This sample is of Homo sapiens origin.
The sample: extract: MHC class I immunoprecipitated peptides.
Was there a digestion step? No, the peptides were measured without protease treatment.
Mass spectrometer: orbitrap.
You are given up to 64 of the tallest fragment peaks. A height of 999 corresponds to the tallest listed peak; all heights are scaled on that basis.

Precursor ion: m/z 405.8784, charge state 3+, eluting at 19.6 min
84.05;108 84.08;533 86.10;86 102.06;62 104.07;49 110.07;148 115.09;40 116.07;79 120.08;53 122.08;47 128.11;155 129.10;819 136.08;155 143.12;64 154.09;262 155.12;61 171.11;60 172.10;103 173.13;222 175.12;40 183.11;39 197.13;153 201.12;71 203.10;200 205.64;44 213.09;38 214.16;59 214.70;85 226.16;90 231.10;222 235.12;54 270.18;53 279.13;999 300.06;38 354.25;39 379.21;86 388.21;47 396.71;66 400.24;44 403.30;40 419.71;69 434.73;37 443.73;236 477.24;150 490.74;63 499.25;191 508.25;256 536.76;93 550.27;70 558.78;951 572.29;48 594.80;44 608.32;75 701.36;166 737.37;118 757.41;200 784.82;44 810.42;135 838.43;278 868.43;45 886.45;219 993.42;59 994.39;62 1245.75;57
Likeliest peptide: VTEEGKRHPY, probability 99%
Precursor mass error: +7.4 ppm; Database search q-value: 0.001; Species: Homo sapiens
Peak assignments: 84.05 is E-H2O immonium; 84.08 is K-NH3 immonium; 102.06 is E immonium; 110.07 is H immonium; 136.08 is Y immonium; 173.13 is a2; 183.11 is b2-H2O; 201.12 is b2; 203.10 is int(TE-CO); 213.09 is int(TE-H2O); 231.10 is int(TE); 235.12 is int(HP); 279.13 is y2; 379.21 is y6(2+); 434.73 is y7-H2O(2+); 443.73 is y7(2+); 499.25 is y8-H2O(2+); 508.25 is y8(2+); 550.27 is y9-NH3(2+); 558.78 is y9(2+); 572.29 is y4; 757.41 is y6; 886.45 is y7